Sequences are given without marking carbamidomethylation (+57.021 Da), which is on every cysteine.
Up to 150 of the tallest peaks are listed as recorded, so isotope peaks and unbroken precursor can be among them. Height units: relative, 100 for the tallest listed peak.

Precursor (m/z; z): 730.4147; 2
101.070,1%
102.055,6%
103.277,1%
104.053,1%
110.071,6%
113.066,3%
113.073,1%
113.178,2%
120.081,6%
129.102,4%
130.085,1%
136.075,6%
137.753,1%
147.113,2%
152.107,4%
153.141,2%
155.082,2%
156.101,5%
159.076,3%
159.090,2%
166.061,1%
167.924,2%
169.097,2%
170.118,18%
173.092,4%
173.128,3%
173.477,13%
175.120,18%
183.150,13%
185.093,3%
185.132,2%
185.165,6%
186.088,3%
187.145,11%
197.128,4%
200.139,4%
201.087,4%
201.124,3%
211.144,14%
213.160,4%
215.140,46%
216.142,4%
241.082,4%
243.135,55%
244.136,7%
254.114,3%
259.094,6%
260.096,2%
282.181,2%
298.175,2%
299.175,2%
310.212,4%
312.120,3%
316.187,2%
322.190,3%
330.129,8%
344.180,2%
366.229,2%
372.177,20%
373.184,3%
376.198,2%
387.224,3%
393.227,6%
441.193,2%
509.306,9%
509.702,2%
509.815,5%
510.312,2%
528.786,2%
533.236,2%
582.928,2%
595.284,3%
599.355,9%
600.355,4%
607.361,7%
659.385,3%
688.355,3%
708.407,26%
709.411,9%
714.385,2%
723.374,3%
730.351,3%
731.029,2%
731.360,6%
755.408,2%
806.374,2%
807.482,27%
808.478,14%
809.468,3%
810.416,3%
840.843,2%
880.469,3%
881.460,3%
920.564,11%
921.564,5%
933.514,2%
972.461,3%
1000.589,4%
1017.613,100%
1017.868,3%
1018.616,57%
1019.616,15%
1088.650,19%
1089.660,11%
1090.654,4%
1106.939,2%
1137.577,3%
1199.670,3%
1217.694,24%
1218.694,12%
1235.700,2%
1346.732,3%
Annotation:
175.120 y1
322.190 y2
393.227 y3
607.361 y4
708.407 y5
807.482 y6
920.564 y7
1017.613 y8
509.306 y8^2+
1088.650 y9
1217.694 y10
1346.732 y11
243.135 b2
372.177 b3
376.198 y3-NH3
1000.589 y8-NH3
1199.670 y10-H2O
215.140 a2
344.180 a3
169.097 int(AP)
173.092 int(EA-CO)
173.128 int(VT-CO)
183.150 int(PL-CO)
185.165 int(LV-CO)
201.087 int(EA)
201.124 int(VT)
211.144 int(PL)
213.160 int(LV)
241.082 int(EE-H2O)
259.094 int(EE)
282.181 int(APL)
298.175 int(TK[hydroxyisobutyryl]-H2O)
310.212 int(PLV)
312.120 int(EEA-H2O)
316.187 int(TK[hydroxyisobutyryl])
330.129 int(EEA)
387.224 int(TK[hydroxyisobutyryl]A)
102.055 imm E
120.081 imm F
216.142 a2 13C
244.136 b2 13C
260.096 int(EE) 13C
373.184 b3 13C
709.411 y5 13C
808.478 y6 13C
921.564 y7 13C
1018.616 y8 13C
1019.616 y8 13C2
1089.660 y9 13C
1090.654 y9 13C2
1218.694 y10 13C
Plausible peptides: {"LEEAPLVTK[hydroxyisobutyryl]AFR": "90%"}
Modifications: hydroxyisobutyrylation on K9 | Chemical formula: C67H110N16O20 | Error: +4.5 ppm | Explained intensity: 75% | Protein's organism: Mus musculus | Order taken from the database: none

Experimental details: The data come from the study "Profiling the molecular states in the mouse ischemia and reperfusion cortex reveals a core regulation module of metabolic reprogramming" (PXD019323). Source species: Mus musculus. Protein digestion was performed with trypsin. The mass spectrometer used was Q Exactive Plus, with HCD as the fragmentation method.